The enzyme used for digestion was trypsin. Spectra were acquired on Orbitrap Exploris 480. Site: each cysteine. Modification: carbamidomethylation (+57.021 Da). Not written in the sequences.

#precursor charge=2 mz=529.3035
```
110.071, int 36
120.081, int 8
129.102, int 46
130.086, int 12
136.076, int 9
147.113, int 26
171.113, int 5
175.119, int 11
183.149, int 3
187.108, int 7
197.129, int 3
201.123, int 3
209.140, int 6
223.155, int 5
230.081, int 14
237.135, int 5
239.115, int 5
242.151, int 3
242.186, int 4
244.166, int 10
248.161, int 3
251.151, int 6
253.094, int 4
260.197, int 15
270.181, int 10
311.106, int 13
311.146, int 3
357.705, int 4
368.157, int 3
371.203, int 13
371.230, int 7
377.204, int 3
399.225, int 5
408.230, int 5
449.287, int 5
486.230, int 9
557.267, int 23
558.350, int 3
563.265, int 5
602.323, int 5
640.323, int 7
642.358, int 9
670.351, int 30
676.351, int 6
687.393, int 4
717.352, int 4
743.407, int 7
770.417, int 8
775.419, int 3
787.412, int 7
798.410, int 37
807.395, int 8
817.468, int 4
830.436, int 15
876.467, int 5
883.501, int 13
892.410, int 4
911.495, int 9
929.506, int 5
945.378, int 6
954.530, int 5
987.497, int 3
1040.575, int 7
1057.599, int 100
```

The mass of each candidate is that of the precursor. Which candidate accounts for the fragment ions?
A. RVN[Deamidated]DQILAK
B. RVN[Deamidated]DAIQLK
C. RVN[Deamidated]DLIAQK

Candidate B. For the b and y ions, the match counts are 5 for A, 8 for B and 5 for C.

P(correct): 98%
Labelled peaks:
* 147.113 = y1
* 260.197 = y2
* 371.203 = b3
* 486.230 = b4
* 557.267 = b5
* 670.351 = b6
* 798.410 = b7
* 911.495 = b8
* 129.102 = y1-H2O
* 130.086 = y1-NH3
* 242.186 = y2-H2O
* 371.230 = y3-NH3
* 642.358 = a6
* 770.417 = a7
* 883.501 = a8
* 1057.599 = prec